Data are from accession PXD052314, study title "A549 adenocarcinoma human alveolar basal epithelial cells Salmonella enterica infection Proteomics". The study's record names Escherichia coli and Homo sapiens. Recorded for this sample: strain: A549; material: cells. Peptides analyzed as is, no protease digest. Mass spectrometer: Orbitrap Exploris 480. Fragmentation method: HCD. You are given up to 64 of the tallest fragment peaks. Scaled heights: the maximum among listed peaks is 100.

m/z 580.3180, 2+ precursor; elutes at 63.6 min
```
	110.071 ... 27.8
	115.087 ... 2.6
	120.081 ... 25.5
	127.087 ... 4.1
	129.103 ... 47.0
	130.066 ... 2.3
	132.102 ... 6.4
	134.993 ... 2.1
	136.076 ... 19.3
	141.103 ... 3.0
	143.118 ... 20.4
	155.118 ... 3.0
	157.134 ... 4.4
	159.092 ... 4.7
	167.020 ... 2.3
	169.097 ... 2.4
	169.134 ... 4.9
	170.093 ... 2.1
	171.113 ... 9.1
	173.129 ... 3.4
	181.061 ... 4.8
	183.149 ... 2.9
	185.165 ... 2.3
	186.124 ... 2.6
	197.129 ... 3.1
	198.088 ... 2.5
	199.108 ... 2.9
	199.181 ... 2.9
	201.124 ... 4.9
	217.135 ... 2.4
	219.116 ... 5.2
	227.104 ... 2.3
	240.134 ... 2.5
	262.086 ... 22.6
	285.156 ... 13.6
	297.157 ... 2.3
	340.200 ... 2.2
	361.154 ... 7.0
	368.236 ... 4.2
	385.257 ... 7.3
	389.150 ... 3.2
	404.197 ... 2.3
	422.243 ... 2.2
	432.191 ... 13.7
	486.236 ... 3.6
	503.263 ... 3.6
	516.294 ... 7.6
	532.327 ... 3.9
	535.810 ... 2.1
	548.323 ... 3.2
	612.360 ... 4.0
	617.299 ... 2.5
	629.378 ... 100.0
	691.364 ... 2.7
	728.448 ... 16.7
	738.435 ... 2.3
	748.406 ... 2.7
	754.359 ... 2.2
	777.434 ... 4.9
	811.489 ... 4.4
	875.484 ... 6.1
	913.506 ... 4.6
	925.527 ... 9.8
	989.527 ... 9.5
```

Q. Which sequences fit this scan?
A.
#1 AVNM[Oxidation]VPFPRL: 99%

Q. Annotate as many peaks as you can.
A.
  120.08 immonium F
  132.10 y(1)
  143.12 a(2)
  169.13 int. VP-CO
  171.11 b(2)
  197.13 int. VP
  262.09 int. NM[Oxidation]
  285.16 b(3)
  361.15 int. VNM[Oxidation]
  385.26 y(3)
  404.20 a(4)
  432.19 b(4)
  532.33 y(4)
  548.32 prec-CH4SO^2
  629.38 y(5)
  728.45 y(6)
  811.49 y(7)-CH4SO
  875.48 y(7)
  925.53 y(8)-CH4SO
  989.53 y(8)

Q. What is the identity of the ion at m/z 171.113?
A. What appears at m/z 171.113 is b(2), namely the first 2 residues (AV), charge 1+.